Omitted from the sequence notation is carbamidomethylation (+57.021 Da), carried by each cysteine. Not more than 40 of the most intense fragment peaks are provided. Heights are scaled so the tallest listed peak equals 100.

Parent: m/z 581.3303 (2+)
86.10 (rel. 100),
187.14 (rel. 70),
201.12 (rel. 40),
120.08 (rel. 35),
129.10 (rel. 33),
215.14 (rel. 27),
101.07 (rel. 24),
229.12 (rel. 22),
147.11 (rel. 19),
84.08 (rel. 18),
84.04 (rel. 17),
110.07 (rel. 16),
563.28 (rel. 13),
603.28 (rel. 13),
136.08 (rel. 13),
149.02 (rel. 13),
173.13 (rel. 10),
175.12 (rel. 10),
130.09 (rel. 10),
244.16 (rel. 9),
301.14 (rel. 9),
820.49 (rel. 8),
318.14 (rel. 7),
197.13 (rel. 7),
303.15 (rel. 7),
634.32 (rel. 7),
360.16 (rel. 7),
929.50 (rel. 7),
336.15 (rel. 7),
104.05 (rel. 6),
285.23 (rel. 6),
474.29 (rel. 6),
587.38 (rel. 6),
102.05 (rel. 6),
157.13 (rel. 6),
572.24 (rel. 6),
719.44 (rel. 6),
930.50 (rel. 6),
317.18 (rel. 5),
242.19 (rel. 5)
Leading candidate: TLQTMLDLVK
Confidence: 90%
Mods: none
Monoisotopic mass: 1160.6475 Da
Mass error: -1.2 ppm
Intensity explained: 66%
Cleavages seen: 4 of 9
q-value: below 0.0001
Protein: 26S proteasome non-ATPase regulatory subunit 14 (SmPOH, O16154)
Taxon: Schistosoma mansoni
Residues whose order the peaks leave open: T1-L2, Q3-M5, D7-V9
Labelled peaks: y1 at 147.11; y4 at 474.29; y5 at 587.38; b2 at 215.14; y1-H2O at 129.10; y1-NH3 at 130.09; y8-H2O at 929.50; y8-NH3 at 930.50; b2-H2O at 197.13; a2 at 187.14; int LD-CO at 201.12; int LD at 229.12; int MLD at 360.16; imm Q-NH3 at 84.04; imm K-NH3 at 84.08; imm L/I at 86.10; imm Q at 101.07; imm M at 104.05

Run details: The sample under study is from Schistosoma mansoni. Sample conditions: material: male posterior third (back end); time: adult, 45 days after mouse infection; sex: male. Enzymatic digestion was performed using trypsin.